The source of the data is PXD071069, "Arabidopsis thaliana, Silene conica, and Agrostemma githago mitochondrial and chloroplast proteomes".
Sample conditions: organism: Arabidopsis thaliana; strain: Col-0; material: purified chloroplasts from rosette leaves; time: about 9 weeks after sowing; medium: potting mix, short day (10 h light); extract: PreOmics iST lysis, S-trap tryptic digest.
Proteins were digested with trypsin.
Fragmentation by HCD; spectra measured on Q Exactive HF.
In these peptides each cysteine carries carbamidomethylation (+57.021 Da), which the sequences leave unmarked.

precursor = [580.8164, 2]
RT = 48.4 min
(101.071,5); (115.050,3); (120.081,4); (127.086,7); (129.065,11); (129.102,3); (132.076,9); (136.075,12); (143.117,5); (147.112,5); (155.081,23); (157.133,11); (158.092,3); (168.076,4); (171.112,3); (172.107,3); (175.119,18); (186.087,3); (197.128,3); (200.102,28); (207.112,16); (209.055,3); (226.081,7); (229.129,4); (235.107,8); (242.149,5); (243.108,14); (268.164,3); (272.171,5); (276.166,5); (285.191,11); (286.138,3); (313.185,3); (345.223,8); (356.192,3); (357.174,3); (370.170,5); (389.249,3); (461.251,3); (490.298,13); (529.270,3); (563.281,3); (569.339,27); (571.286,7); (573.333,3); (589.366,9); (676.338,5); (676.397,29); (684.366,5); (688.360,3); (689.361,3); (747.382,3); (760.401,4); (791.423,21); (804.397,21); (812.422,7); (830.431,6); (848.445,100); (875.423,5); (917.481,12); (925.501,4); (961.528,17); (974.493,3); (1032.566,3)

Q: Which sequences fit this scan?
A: AGALGDSVTITR
Probability correct: 99%

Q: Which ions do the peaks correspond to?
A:
mz,ion
175.119,y1
276.166,y2
389.249,y3
490.298,y4
589.366,y5
676.397,y6
791.423,y7
848.445,y8
961.528,y9
1032.566,y10
129.065,b2
200.102,b3
313.185,b4
158.092,y1-NH3
830.431,y8-H2O
101.071,a2
172.107,a3
285.191,a4
143.117,internal LG-CO
171.112,internal LG
242.149,internal GAL
286.138,internal LGD
357.174,internal ALGD
Looks chimeric with: NQIGAFAAPDR/2 at m/z 580.29, with b2 243.108, b3 356.192, y5 529.270, y6 676.338, y8 804.397, y9 917.481